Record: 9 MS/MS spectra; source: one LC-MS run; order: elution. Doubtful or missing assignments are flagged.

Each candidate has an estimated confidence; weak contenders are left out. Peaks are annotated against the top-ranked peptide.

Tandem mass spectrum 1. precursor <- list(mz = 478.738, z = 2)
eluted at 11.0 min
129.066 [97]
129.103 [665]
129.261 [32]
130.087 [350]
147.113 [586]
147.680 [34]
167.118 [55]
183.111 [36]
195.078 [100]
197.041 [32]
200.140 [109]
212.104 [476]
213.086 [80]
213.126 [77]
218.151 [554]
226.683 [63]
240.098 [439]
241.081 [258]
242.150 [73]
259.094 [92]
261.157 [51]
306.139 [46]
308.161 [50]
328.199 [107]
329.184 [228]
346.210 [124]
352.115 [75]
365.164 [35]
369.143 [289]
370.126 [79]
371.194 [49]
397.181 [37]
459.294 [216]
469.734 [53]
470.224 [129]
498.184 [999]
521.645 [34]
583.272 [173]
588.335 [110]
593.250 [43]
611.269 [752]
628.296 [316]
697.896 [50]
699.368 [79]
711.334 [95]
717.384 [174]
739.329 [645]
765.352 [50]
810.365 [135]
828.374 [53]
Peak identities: 147.11 y1 +K | 218.15 y2 +A | 346.21 y3 +Q | 459.29 y4 +L | 588.34 y5 +E | 717.38 y6 +E | 240.10 b2 +QE[-18.0106] | 369.14 b3 +E | 498.18 b4 +E | 611.27 b5 +L | 739.33 b6 +Q | 810.37 b7 +A | 129.10 y1-18 | 130.09 y1-17 | 200.14 y2-18 | 328.20 y3-18 | 329.18 y3-17 | 699.37 y6-18 | 352.12 b3-17 | 212.10 a2 | 583.27 a5 | 711.33 a6 | 469.73 precursor-18^2+ | 470.22 precursor-17^2+ | 213.09 internal E[-18.0106]E-28 | 241.08 internal E[-18.0106]E | 242.15 internal LQ | 259.09 internal EE | 370.13 internal E[-18.0106]EE | 371.19 internal ELQ
Peptide call: QE[-18.0106]EELQAK (fair); alternatively QEE[-18.0106]ELQAK (speculative)
The doubt is over which residue is modified.
Organism: Homo sapiens

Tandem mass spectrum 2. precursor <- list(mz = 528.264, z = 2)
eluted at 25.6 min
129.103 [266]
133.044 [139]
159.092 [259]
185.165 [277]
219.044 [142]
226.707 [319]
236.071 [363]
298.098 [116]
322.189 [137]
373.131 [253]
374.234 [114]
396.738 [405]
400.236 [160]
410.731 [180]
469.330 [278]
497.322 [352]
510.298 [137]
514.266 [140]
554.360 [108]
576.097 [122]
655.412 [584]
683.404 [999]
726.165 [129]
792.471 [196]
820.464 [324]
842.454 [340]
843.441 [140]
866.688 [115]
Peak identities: 236.07 y2 +C[+57.0215]G | 373.13 y3 +H | 497.32 b5 | 683.40 b6 +W | 820.46 b7 +H | 410.73 b7^2+ | 469.33 a5 | 655.41 a6 | 792.47 a7 | 133.04 imm C(cam) | 159.09 imm W
Peptide call: RAVGIWHC[+57.0215]G (fair)

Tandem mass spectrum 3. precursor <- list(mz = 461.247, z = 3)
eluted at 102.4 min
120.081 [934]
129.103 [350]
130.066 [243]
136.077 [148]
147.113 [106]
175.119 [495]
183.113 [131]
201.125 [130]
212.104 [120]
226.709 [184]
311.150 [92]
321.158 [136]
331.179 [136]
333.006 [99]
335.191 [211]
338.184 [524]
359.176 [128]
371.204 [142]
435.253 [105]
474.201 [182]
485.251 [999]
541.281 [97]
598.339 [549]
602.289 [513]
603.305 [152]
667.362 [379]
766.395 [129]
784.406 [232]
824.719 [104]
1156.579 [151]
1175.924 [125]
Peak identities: 175.12 y1 +R | 338.18 y2 +Y | 485.25 y3 +F | 598.34 y4 +L | 667.36 y5 +S[-18.0106] | 1156.58 y10 | 602.29 b6 | 784.41 b8 +IS[-18.0106] | 321.16 y2-17 | 541.28 y9-18^2+ | 766.40 b8-18 | 183.11 internal IS[-18.0106] | 212.10 internal PGG | 474.20 internal PGGFD | 120.08 imm F | 136.08 imm Y
Peptide call: KPGGFDIS[-18.0106]LFYR (good)
Organism: Homo sapiens; Order not shown by the fragments: K1-P2, G3-D6

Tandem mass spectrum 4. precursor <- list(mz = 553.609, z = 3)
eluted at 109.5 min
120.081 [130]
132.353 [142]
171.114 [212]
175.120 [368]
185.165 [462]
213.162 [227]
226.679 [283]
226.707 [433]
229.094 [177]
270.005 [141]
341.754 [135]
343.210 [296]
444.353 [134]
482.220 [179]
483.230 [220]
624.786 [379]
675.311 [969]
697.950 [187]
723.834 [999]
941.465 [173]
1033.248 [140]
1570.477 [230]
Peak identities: 175.12 y1 +R | 482.22 y8^2+ | 624.79 y11^2+ +GLD | 675.31 y12^2+ +T | 723.83 y13^2+ +P | 213.16 b2 +LV | 185.17 a2 | 171.11 internal GL | 120.08 imm F
Peptide call: LVPTGLDFGQEGFTR with a sodium ion in place of a proton (+21.982 Da) (unlocalised) (tentative)

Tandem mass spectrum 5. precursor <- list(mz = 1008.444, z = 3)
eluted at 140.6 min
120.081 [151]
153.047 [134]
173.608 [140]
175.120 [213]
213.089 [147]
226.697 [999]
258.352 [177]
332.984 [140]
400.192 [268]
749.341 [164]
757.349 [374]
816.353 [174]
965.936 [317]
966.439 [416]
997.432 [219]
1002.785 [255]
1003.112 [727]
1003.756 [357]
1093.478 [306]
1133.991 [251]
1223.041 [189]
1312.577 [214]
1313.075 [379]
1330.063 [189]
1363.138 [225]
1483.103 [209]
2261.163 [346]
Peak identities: 175.12 y1 +R | 1093.48 y9 | 1133.99 y19^2+ | 1312.58 y22^2+ +LED | 400.19 b3 +RQD | 757.35 b6 +LED | 965.94 b16^2+ | 1223.04 b21^2+ | 120.08 imm F | 966.44 b16^2+ iso1 | 1313.08 y22^2+ iso1
Peptide call: RQDLEDSLQAQQYFADANEAESWMR + a sodium ion in place of a proton (+21.982 Da) (site open) (tentative)

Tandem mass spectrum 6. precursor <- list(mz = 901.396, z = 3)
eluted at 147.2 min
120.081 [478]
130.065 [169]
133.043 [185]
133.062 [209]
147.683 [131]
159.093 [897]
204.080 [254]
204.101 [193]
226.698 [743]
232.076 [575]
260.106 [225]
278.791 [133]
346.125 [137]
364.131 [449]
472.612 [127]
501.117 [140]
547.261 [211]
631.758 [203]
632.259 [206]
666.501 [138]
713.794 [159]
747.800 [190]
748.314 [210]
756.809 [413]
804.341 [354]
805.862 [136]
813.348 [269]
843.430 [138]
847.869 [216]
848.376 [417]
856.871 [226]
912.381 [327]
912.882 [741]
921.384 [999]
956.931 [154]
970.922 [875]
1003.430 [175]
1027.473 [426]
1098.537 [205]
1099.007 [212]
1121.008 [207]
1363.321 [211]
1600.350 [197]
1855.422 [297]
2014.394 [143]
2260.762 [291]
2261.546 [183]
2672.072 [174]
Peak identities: 133.06 y1 +N | 204.10 y2 +A | 364.13 y3 +C[+57.0215] | 547.26 b4 | 1003.43 b8 | 631.76 b11^2+ +GSD | 756.81 b13^2+ +YS | 813.35 b14^2+ +L | 856.87 b15^2+ +S | 921.38 b16^2+ +E | 970.92 b17^2+ +V | 1027.47 b18^2+ +L | 632.26 y5-17 | 747.80 b13-18^2+ | 804.34 b14-18^2+ | 847.87 b15-18^2+ | 912.38 b16-18^2+ | 912.88 b16-17^2+ | 204.08 internal C[+57.0215]A-28 | 232.08 internal C[+57.0215]A | 260.11 internal VC[+57.0215] | 120.08 imm F | 133.04 imm C(cam) | 159.09 imm W | 848.38 b15-18^2+ iso1
Peptide call: RFQDMMGHGSDYSLSEVLWVC[+57.0215]AN (firm)
Organism: Homo sapiens; Order not shown by the fragments: R1-D4, M5-H8, G9-D11, Y12-S13, W19-V20

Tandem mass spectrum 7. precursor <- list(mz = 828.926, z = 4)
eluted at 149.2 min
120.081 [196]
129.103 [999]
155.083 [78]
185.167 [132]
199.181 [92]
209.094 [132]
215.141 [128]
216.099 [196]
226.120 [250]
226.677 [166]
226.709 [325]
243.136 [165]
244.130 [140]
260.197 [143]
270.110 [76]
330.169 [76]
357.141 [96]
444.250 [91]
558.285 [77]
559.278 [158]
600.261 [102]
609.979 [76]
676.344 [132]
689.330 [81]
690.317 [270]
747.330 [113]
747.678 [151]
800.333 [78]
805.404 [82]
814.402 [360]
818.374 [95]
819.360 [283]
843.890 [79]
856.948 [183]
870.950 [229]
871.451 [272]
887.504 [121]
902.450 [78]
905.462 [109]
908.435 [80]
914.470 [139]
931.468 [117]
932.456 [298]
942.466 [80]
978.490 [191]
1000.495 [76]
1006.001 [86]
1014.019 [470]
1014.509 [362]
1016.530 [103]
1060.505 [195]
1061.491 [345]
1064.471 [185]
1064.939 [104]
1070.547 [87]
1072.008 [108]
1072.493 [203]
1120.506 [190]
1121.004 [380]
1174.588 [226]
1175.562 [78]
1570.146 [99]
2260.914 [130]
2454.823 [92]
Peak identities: 260.20 y2 +LK | 444.25 y4 +S[-18.0106]D | 558.29 y5 +N | 689.33 y6 +M | 818.37 y7 +E | 931.47 y8 +L | 1060.51 y9 +E | 1175.56 y21^2+ | 814.40 b15^2+ | 870.95 b16^2+ +I | 914.47 b17^2+ +S | 609.98 b17^3+ | 978.49 b18^2+ +Q | 1014.02 b19^2+ +A | 676.34 b19^3+ | 1070.55 b20^2+ +L | 129.10 y1-18 | 805.40 b15-18^2+ | 905.46 b17-18^2+ | 185.17 a2 | 120.08 imm F | 871.45 b16^2+ iso1
Peptide call: IVKPNGEKPDEFESGISQALLELEMNS[-18.0106]DLK (speculative); alternatively IVKPNGEKPDEFESGISQALLELEMNSD[-18.0106]LK (speculative)
The doubt is over which residue is modified.

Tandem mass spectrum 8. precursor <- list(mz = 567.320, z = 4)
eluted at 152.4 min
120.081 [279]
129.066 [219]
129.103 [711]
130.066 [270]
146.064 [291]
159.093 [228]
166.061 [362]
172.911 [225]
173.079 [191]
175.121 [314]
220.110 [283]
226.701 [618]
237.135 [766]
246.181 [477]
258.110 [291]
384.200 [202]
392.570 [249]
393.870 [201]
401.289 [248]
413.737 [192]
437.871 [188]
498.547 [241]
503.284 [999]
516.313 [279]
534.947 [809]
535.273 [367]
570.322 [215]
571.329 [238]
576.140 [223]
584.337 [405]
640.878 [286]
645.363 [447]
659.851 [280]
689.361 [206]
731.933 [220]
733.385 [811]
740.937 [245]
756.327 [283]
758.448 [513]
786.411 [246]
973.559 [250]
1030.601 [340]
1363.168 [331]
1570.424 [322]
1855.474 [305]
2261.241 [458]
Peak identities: 246.18 y2 +VK | 503.28 y5 +GAE | 689.36 y6 +W | 786.41 y7 +P | 1030.60 b9 | 584.34 b10^2+ +H | 640.88 b11^2+ +I | 740.94 b13^2+ +LS | 129.10 y1-18 | 645.36 y12-18^2+ | 731.93 b13-18^2+ | 258.11 internal GAE | 120.08 imm F | 159.09 imm W
Peptide call: KSLQELFLAHILSPWGAEVK (good)
Organism: Homo sapiens; Order not shown by the fragments: K1-A9, L12-S13, G16-E18, V19-K20

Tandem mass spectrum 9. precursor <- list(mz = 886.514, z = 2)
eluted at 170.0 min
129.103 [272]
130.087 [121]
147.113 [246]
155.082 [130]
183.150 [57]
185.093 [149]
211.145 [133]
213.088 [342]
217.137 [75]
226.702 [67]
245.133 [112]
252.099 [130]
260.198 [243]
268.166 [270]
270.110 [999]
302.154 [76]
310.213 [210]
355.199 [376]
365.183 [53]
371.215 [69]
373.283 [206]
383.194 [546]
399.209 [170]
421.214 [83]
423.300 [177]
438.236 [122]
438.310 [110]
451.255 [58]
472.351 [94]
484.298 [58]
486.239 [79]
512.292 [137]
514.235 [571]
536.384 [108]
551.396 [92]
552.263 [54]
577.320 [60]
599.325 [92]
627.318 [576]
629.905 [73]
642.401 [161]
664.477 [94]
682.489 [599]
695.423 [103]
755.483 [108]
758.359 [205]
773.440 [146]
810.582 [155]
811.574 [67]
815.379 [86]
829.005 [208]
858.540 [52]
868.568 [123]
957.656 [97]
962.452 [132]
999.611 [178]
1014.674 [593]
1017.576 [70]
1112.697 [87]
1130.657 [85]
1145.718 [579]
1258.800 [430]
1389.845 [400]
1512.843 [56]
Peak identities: 147.11 y1 +K | 260.20 y2 +L | 373.28 y3 +L | 472.35 y4 +V | 682.49 y6 +PL | 810.58 y7 +K | 957.66 y8 +F | 1014.67 y9 +G | 1145.72 y10 +M | 1258.80 y11 +L | 629.91 y11^2+ | 1389.85 y12 +M | 695.42 y12^2+ | 829.01 y15^2+ +PGL | 213.09 b2 +DP | 270.11 b3 +G | 383.19 b4 +L | 514.24 b5 +M | 627.32 b6 +L | 758.36 b7 +M | 815.38 b8 +G | 962.45 b9 +F | 1512.84 b14 | 129.10 y1-18 | 130.09 y1-17 | 252.10 b3-18 | 365.18 b4-18 | 185.09 a2 | 355.20 a4 | 486.24 a5 | 599.33 a6 | 155.08 internal PG | 183.15 internal PL-28 | 211.15 internal PL | 217.14 internal LM-28 | 245.13 internal LM | 268.17 internal PGL | 302.15 internal GLM | 310.21 internal PLV | 399.21 internal PGLM | 423.30 internal PLVL | 438.31 internal KPLV | 512.29 internal PGLML | 536.38 internal PLVLL
Peptide call: DPGLMLMGFKPLVLLK (firm)
Organism: Homo sapiens; Order not shown by the fragments: P11-L12

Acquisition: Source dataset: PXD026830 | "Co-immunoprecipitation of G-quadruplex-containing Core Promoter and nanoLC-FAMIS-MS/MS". Sample source (organism): Homo sapiens. Proteins were cut into peptides with trypsin. The instrument was Orbitrap Exploris 480, and the fragmentation method was HCD.